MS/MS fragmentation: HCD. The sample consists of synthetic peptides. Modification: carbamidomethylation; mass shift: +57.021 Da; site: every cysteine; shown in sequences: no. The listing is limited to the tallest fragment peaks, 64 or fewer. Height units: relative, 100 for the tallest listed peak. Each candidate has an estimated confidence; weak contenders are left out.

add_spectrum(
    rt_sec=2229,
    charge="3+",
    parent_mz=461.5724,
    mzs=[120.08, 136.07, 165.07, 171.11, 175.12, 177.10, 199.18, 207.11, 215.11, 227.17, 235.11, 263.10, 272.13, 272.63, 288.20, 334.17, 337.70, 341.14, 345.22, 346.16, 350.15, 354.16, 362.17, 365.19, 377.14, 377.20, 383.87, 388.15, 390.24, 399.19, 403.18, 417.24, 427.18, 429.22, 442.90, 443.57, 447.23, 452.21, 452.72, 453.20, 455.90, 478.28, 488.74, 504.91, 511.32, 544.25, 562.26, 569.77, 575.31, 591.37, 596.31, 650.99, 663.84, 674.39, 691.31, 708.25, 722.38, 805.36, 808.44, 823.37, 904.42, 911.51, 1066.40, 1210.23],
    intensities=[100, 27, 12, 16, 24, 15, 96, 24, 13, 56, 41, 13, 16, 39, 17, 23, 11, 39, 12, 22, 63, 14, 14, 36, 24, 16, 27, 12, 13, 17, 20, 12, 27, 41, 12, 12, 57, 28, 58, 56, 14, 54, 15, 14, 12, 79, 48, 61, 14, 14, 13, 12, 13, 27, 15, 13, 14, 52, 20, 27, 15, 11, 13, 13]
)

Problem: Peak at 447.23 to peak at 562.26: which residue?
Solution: The spacing of 115.03 matches aspartate (D), whose residue mass is 115.03.

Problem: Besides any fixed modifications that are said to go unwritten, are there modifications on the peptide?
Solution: None.

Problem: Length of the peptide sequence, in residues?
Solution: The peptide has 13 residues.

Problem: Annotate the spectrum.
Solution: 175.12 [y1], 447.23 [y4], 562.26 [y5], 823.37 [y8], 227.17 [b2], 390.24 [b3], 674.39 [b7], 272.13 [y2-NH3], 429.22 [y4-H2O], 215.11 [y4-H2O++], 544.25 [y5-H2O], 272.63 [y5-H2O++], 691.31 [y6-H2O], 346.16 [y6-H2O++], 805.36 [y8-H2O], 403.18 [y8-H2O++], 904.42 [y9-H2O], 452.72 [y9-H2O++], 453.20 [y9-NH3++], 569.77 [y11-H2O++], 199.18 [a2], 455.90 [precursor-NH3+++], 171.11 [internal AV], 207.11 [internal YA-CO], 235.11 [internal YA], 263.10 [internal FD], 334.17 [internal YAV], 377.14 [internal GGFD], 120.08 [imm F], 136.07 [imm Y]

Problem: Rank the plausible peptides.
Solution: LLYAVGGFDGTNR
Chance of being right: 0.99
Alternatives: none found

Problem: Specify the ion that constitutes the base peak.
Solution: It is imm F at m/z 120.08: the immonium ion of phenylalanine.

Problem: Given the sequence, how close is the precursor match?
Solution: We calculate m/z 461.5736, so the error is -2.6 ppm.